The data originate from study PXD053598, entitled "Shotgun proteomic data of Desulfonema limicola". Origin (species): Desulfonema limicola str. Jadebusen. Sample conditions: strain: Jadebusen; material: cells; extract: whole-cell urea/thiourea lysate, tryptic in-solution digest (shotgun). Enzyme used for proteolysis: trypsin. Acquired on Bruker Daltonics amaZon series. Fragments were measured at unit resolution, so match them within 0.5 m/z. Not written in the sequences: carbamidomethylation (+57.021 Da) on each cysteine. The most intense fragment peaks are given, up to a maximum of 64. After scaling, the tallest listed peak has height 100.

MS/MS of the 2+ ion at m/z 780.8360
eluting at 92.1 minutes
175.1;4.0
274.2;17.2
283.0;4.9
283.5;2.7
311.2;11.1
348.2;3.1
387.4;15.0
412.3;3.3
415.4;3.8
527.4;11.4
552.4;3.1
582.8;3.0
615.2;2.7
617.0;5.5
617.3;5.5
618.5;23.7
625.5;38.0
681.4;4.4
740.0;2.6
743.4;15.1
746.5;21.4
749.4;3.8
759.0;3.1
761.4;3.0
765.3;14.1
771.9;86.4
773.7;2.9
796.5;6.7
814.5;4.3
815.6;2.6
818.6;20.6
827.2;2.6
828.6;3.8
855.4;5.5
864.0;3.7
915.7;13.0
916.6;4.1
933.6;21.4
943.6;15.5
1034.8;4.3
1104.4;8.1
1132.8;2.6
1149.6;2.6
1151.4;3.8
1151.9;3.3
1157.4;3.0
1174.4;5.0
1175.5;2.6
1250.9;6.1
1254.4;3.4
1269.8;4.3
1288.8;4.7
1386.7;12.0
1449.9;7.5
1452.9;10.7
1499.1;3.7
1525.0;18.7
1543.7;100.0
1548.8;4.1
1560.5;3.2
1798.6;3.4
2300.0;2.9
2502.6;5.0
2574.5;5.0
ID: FYTDTDAECAIVR
Probability: 0.99
Theoretical neutral mass: 1559.6926 Da | Mass error: -22.5 ppm | Backbone bonds with an ion: 10 of 12 | Taxon: Desulfonema limicola | Neutral mass: 1559.657 Da
Assigned peaks: [(274.2, "y2"), (311.2, "b2"), (387.4, "y3"), (412.3, "b3"), (527.4, "b4"), (617.0, "y11-H2O++"), (618.5, "y5"), (625.5, "y11++"), (743.4, "b6"), (771.9, "p-H2O++"), (796.5, "b7-H2O"), (814.5, "b7"), (815.6, "b7 iso1"), (818.6, "y7"), (915.7, "y8-H2O"), (933.6, "y8"), (943.6, "b8"), (1034.8, "y9"), (1149.6, "y10"), (1269.8, "b11-H2O"), (1386.7, "b12")]